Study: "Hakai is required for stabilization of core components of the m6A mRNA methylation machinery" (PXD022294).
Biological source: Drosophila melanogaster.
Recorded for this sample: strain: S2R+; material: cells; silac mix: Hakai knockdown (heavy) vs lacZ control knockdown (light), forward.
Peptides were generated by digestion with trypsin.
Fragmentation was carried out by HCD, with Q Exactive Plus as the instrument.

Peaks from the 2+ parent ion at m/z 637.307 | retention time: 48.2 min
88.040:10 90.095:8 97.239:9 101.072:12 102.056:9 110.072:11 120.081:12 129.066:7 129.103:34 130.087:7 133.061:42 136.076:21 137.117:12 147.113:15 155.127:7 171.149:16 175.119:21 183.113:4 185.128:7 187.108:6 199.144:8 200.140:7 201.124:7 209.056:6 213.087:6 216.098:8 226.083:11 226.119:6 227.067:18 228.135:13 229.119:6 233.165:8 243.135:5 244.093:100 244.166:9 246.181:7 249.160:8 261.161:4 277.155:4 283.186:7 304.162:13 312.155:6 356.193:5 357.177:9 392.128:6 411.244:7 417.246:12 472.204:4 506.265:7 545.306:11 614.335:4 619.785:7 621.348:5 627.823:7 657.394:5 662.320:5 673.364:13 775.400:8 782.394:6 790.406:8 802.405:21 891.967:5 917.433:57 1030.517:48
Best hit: DQLDEQQLER
Reliability: 99%
Modified residues: none; Molecular formula: C51H84N16O22; Calculated mass: 1272.5946 Da; Intensity explained: 49%; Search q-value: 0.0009
Fragment matches: 175.119 (y1 +R); 304.162 (y2 +E); 417.246 (y3 +L); 545.306 (y4 +Q); 673.364 (y5 +Q); 802.405 (y6 +E); 917.433 (y7 +D); 1030.517 (y8 +L); 244.093 (b2 +DQ); 357.177 (b3 +L); 472.204 (b4 +D); 226.083 (b2-H2O); 227.067 (b2-NH3); 88.040 (a1); 216.098 (a2); 201.124 (int. LD-CO); 229.119 (int. LD); 243.135 (int. LE); 101.072 (imm Q); 102.056 (imm E)